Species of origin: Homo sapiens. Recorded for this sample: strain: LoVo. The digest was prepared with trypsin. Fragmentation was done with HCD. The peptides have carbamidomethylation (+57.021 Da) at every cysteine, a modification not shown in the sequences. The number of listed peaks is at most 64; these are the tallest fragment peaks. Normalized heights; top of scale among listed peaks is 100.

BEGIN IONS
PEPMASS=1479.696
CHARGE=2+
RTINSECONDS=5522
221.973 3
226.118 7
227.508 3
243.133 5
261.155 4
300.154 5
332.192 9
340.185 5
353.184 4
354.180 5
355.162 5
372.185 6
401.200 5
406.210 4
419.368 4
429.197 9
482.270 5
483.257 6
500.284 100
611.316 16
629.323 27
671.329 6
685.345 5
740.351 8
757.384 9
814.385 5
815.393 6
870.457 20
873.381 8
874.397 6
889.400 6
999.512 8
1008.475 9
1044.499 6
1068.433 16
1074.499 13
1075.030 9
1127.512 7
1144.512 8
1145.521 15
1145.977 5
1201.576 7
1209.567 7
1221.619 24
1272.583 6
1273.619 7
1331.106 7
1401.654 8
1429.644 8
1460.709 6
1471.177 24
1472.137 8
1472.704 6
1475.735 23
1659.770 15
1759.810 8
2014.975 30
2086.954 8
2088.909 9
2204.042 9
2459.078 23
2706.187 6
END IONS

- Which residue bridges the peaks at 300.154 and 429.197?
  A gap of 129.043 fits glutamate (E), residue mass 129.043.

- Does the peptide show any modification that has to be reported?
  No, there is none to report.

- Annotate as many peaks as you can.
  243.133 = EI internal; 261.155 = y2; 300.154 = b3; 332.192 = y3; 355.162 = QEP internal; 401.200 = a4; 429.197 = b4; 483.257 = y5-NH3; 500.284 = y5; 611.316 = y6-H2O; 629.323 = y6; 671.329 = b6; 740.351 = b7-H2O; 757.384 = y7; 870.457 = y8; 873.381 = b8; 999.512 = y9; 1144.512 = y21²⁺; 1201.576 = y11; 1401.654 = y13; 1429.644 = b13; 1471.177 = precursor-NH3²⁺; 2014.975 = y18; 2088.909 = b19; 2459.078 = b22

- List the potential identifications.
  GEIEIESDAPMKEQEAAMEIQEPAANK
ID confidence: confident
Competing matches: none